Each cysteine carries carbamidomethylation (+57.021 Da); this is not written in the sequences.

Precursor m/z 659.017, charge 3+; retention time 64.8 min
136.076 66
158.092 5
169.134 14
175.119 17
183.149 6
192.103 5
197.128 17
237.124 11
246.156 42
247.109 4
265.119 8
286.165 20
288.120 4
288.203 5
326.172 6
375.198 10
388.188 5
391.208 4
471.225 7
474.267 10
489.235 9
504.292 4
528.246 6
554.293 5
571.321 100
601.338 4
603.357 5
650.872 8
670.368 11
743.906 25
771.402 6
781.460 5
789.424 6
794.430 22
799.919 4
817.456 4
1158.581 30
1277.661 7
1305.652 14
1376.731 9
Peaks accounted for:
175.12,y1 +R
246.16,y2 +A
375.20,y3 +E
474.27,y4 +V
571.32,y5 +P
286.17,y5^2+
817.46,y7 +FV
601.34,y10^2+ +LRD
650.87,y11^2+ +V
743.91,y13^2+ +GE
794.43,y14^2+ +T
388.19,b3 +[-17.0265]-QIY
489.24,b4 +T
1158.58,b10
1305.65,b11 +F
158.09,y1-NH3
554.29,y5-NH3
471.23,b4-H2O
528.25,b5-H2O
197.13,a2
1277.66,a11
237.12,int(YT-CO)
247.11,int(YT-H2O)
265.12,int(YT)
288.12,int(TGE)
326.17,int(PVE)
136.08,immonium Y
Top candidate: [-17.0265]-QIYTGEVLRDFVPVEAR (prob. 0.99)
Mods: cyclisation to pyroglutamate on the N-terminus
Calculated mass: 1974.0211 Da
Explained intensity: 85%
Bonds covered: 11 of 16
Measured neutral mass: 1974.029 Da

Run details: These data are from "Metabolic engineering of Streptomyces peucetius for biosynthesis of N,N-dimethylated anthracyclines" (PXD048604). Sample: Streptomyces peucetius subsp. caesius. Digest: trypsin. Fragmentation: HCD; instrument: Q Exactive HF.